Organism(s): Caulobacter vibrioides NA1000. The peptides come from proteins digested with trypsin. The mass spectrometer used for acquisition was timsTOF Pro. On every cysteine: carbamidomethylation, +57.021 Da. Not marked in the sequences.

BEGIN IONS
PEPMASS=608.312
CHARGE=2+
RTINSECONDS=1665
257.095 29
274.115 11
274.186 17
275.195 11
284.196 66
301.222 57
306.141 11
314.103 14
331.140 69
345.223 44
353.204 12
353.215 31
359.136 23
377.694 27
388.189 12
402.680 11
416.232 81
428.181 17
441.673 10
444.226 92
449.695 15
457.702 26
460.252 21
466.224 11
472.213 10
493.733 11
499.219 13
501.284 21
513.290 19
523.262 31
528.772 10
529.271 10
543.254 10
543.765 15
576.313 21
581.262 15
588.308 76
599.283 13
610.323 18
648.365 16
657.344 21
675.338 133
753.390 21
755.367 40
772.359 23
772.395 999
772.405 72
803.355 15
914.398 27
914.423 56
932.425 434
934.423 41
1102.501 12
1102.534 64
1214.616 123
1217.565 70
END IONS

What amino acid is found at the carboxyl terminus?
Arginine, symbol R.

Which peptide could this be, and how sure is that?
{"LGLCPSQDAVR": "high"}

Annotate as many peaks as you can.
772.395 (y7) | 932.425 (y8) | 675.338 (y6) | 444.226 (b4) | 416.232 (a4) | 588.308 (y5) | 331.140 (int. GLC) | 284.196 (b3) | 1102.534 (y10) | 914.423 (y8-H2O) | 345.223 (y3) | 755.367 (y7-NH3) | 523.262 (y9++) | 377.694 (y7-H2O++) | 457.702 (y8-H2O++) | 460.252 (y4) | 274.186 (y2) | 543.254 (y10-NH3++)

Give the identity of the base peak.
The peak at m/z 772.395 belongs to y7, i.e. the last 7 residues (PSQDAVR), charge 1+.